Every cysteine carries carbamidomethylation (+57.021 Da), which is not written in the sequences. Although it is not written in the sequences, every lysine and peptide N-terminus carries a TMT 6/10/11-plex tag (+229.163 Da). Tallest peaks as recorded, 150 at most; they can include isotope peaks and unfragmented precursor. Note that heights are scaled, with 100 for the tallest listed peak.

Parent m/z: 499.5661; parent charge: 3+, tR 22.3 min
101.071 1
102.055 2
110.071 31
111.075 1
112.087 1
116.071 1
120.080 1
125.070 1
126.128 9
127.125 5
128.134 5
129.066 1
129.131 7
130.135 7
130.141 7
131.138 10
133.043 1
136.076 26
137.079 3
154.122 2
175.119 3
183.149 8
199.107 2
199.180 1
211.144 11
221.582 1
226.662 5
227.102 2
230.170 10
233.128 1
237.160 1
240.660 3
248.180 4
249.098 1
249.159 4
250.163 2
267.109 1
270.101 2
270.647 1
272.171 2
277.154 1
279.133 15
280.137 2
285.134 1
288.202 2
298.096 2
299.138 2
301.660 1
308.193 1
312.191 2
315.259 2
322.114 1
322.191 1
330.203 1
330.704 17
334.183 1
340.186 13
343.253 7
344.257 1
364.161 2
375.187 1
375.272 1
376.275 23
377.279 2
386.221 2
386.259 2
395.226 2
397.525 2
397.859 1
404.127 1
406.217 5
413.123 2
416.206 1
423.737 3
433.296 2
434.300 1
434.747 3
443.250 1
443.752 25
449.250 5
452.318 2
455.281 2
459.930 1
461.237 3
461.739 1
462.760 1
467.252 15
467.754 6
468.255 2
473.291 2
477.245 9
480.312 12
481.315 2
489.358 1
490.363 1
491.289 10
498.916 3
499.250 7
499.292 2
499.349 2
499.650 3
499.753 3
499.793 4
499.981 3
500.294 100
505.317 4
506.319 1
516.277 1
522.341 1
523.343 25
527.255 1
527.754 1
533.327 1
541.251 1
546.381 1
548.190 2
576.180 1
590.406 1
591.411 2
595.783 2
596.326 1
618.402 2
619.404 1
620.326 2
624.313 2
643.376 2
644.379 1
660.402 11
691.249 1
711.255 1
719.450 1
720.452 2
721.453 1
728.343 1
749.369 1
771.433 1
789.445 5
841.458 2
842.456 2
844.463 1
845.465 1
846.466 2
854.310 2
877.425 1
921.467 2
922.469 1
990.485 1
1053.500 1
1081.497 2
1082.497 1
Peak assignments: 279.133 is y2 +PY; 691.249 is y5 +DCH; 854.310 is y6 +Y; 343.253 is b1 +I; 480.312 is b2 +H; 240.660 is b2 2+; 643.376 is b3 +Y; 322.191 is b3 2+; 921.467 is b5 +YD; 461.237 is b5 2+; 1081.497 is b6 +C; 541.251 is b6 2+; 315.259 is a1; 452.318 is a2; 1053.500 is a6; 413.123 is internal DCH; 110.071 is imm. H; 133.043 is imm. C(cam); 136.076 is imm. Y; 230.170 is whole tag; 126.128 is reporter ion; 127.125 is reporter ion; 128.134 is reporter ion; 129.131 is reporter ion; 130.135 is reporter ion; 130.141 is reporter ion; 131.138 is reporter ion; 111.075 is imm. H M+1; 137.079 is imm. Y M+1; 280.137 is y2 M+1; 344.257 is b1 M+1; 461.739 is b5 2+ M+1; 481.315 is b2 M+1; 644.379 is b3 M+1; 922.469 is b5 M+1; 1082.497 is b6 M+1
Best hit: IHYYDCHPY [secure, 98%]
Formula: C67[13C]4H94N15[15N]O18S
Calculated mass: 1495.6757 Da
Precursor mass error: +0.5 ppm
Neutral mass: 1495.676 Da
Order not fixed by the main ion series: P8-Y9

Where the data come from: The biological source of the sample is Oceanidesulfovibrio marinus. Conditions of this sample: run type: fraction series; strain: CS1; material: cells. Protease used: trypsin. For these measurements the instrument was Q Exactive Plus and fragmentation was done by HCD.